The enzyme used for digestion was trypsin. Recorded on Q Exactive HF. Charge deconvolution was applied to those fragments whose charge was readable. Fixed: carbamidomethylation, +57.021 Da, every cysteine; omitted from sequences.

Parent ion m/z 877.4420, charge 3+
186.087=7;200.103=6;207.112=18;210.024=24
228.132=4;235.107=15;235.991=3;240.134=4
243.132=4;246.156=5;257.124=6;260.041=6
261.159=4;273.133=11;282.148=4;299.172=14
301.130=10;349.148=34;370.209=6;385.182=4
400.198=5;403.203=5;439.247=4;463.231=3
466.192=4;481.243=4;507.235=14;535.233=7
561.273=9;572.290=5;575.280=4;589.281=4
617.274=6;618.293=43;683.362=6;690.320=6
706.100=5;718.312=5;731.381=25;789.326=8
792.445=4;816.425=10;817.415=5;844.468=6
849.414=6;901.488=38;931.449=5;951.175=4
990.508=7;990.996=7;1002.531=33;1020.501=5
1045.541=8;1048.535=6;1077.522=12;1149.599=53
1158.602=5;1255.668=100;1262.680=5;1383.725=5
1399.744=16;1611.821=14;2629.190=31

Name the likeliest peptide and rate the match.
YANWVQEKPDHLFTGLIGGTNNR
ID confidence: high, 99%

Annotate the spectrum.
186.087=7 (int AN);200.103=6 (?);207.112=18 (a2+);210.024=24 (?)
228.132=4 (int VQ);235.107=15 (b2+);235.991=3 (?);240.134=4 (?)
243.132=4 (?);246.156=5 (?);257.124=6 (?);260.041=6 (?)
261.159=4 (int LF);273.133=11 (int NW-CO);282.148=4 (?);299.172=14 (?)
301.130=10 (int NW);349.148=34 (b3+);370.209=6 (?);385.182=4 (?)
400.198=5 (int NWV);403.203=5 (y3+);439.247=4 (?);463.231=3 (int PDHL)
466.192=4 (?);481.243=4 (?);507.235=14 (a4+);535.233=7 (b4+)
561.273=9 (y5+);572.290=5 (?);575.280=4 (?);589.281=4 (?)
617.274=6 (b5-NH3+);618.293=43 (y6+);683.362=6 (?);690.320=6 (?)
706.100=5 (?);718.312=5 (?);731.381=25 (y7+);789.326=8 (?)
792.445=4 (?);816.425=10 (?);817.415=5 (?);844.468=6 (y8+)
849.414=6 (?);901.488=38 (y9+);931.449=5 (?);951.175=4 (?)
990.508=7 (y18-NH3++);990.996=7 (?);1002.531=33 (y10+);1020.501=5 (?)
1045.541=8 (?);1048.535=6 (y19++);1077.522=12 (?);1149.599=53 (y11+)
1158.602=5 (?);1255.668=100 (?);1262.680=5 (y12+);1383.725=5 (?)
1399.744=16 (y13+);1611.821=14 (y15+);2629.190=31 (?)

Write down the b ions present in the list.
b2, b3 and b4.

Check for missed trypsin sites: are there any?
Count: 0.

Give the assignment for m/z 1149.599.
m/z 1149.599 is assigned as y11+, that is, the last 11 residues (FTGLIGGTNNR), charge 1+.

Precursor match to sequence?
Theoretical m/z = 877.4419, thus error = +0.2 ppm.